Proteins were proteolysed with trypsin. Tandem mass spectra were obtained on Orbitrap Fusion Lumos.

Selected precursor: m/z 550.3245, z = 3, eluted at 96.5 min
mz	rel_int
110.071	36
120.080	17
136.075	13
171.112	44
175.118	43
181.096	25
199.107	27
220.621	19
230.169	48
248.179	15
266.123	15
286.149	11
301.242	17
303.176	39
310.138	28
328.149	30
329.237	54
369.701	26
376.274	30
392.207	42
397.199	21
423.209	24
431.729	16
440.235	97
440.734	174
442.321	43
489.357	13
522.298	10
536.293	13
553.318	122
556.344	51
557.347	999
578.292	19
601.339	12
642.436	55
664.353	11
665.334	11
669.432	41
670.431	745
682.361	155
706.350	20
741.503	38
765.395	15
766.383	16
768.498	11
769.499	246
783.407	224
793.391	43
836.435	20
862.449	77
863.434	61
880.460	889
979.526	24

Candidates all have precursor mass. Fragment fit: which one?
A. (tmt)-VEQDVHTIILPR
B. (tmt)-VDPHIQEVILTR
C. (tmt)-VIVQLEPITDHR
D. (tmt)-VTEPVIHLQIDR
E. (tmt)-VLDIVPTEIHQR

Answer E: (tmt)-VLDIVPTEIHQR. Matched fragment ions of the b and y series: 2 for A, 2 for B, 4 for C, 2 for D and 16 for E.

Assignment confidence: 99%
Fragment annotation:
m/z 110.071: immonium H
m/z 171.112: int. PT-CO
m/z 175.118: y1
m/z 181.096: int. PT-H2O
m/z 199.107: int. PT
m/z 220.621: y3++
m/z 230.169: intact tag
m/z 266.123: int. HQ
m/z 286.149: y2-NH3
m/z 301.242: a1
m/z 303.176: y2
m/z 310.138: int. PTE-H2O
m/z 328.149: int. PTE
m/z 329.237: b1
m/z 392.207: y6++
m/z 423.209: y3-NH3
m/z 431.729: y7-H2O++
m/z 440.235: y3
m/z 440.734: y7++
m/z 442.321: b2
m/z 536.293: y4-NH3
m/z 553.318: y4
m/z 557.347: b3
m/z 578.292: int. PTEIH
m/z 642.436: a4
m/z 664.353: y5-H2O
m/z 665.334: y5-NH3
m/z 670.431: b4
m/z 682.361: y5
m/z 706.350: int. PTEIHQ
m/z 741.503: a5
m/z 765.395: y6-H2O
m/z 766.383: y6-NH3
m/z 769.499: b5
m/z 783.407: y6
m/z 862.449: y7-H2O
m/z 863.434: y7-NH3
m/z 880.460: y7
m/z 979.526: y8